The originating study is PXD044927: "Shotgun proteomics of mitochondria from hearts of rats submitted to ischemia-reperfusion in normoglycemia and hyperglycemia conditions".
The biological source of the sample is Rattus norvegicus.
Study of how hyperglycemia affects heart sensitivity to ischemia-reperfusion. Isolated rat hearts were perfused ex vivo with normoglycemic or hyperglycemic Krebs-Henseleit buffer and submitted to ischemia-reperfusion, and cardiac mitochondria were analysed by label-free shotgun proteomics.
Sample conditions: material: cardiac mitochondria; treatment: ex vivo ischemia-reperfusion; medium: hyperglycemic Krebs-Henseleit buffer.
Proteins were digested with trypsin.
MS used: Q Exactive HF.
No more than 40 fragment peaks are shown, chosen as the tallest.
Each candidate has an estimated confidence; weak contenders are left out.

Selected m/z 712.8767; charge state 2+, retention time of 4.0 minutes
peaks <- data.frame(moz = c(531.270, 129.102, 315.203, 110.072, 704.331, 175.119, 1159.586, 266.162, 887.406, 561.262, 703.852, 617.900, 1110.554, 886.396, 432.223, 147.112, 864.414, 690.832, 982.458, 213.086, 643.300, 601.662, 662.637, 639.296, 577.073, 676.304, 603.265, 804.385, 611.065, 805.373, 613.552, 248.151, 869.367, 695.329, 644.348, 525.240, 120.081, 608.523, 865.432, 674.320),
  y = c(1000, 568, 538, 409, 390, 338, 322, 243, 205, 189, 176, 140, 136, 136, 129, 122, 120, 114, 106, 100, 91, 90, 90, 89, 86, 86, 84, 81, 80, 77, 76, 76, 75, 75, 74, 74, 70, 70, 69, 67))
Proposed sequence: HKGSDSEQLKPAK, probability 99%
Modifications: none; Calculated monoisotopic mass: 1423.7419 Da; Share of listed intensity explained: 39%; Backbone bonds with an ion: 7 of 12; Protein: Electron transfer flavoprotein-ubiquinone oxidoreductase, mitochondrial (Etfdh, Q6UPE1); Species: Rattus norvegicus; Precursor neutral mass: 1423.739 Da; Order not shown by the fragments: G3-D5, S6-Q8, P11-A12
What each peak is: 147.11 y1; 315.20 y3; 1159.59 y11; 644.35 y12²⁺; 266.16 b2; 525.24 b5; 869.37 b8; 982.46 b9; 1110.55 b10; 129.10 y1-H2O; 248.15 b2-H2O; 110.07 imm(H)